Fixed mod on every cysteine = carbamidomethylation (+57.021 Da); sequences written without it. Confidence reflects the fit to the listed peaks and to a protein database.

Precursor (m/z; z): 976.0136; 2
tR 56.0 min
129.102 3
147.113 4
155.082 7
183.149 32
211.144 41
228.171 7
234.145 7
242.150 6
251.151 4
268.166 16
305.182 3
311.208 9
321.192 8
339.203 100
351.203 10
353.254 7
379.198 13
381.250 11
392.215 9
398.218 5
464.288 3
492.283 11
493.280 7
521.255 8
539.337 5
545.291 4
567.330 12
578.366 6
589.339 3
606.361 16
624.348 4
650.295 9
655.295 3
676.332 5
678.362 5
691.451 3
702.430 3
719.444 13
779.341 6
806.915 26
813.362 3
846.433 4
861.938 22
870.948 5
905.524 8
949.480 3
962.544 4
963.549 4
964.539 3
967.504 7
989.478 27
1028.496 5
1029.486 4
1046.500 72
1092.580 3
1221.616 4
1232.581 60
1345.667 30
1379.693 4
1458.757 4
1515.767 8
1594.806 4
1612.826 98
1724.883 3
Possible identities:
1. PLQPGLLWGPLEEESASK (very high)
Formula: C89H139N21O28
Precursor mass error: +1.4 ppm
Explained intensity: 87%
Bonds covered: 15 of 17
From protein: Zinc finger protein 408 (ZNF408, Q9H9D4)
Location: 81-98
Protein's organism: Homo sapiens
Fragment annotation: 129.102: y1-H2O, 147.113: y1, 155.082: internal PG, 183.149: a2, 211.144: b2, 234.145: y2, 242.150: internal LQ, 268.166: internal PGL, 305.182: y3, 311.208: a3, 321.192: b3-H2O, 339.203: b3, 381.250: internal PGLL, 392.215: y4, 493.280: b5, 521.255: y5, 567.330: internal PGLLW, 578.366: a6, 589.339: b6-NH3, 606.361: b6, 624.348: internal PGLLWG, 650.295: y6, 691.451: a7, 719.444: b7, 779.341: y7, 806.915: y15++, 861.938: y16-H2O++, 870.948: y16++, 905.524: b8, 962.544: b9, 963.549: b9 iso1, 967.504: parent-NH3++, 989.478: y9, 1028.496: y10-H2O, 1029.486: y10-NH3, 1046.500: y10, 1232.581: y11, 1345.667: y12, 1458.757: y13, 1515.767: y14, 1594.806: y15-H2O, 1612.826: y15

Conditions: Taxon: Homo sapiens. Ion dissociation was performed by HCD.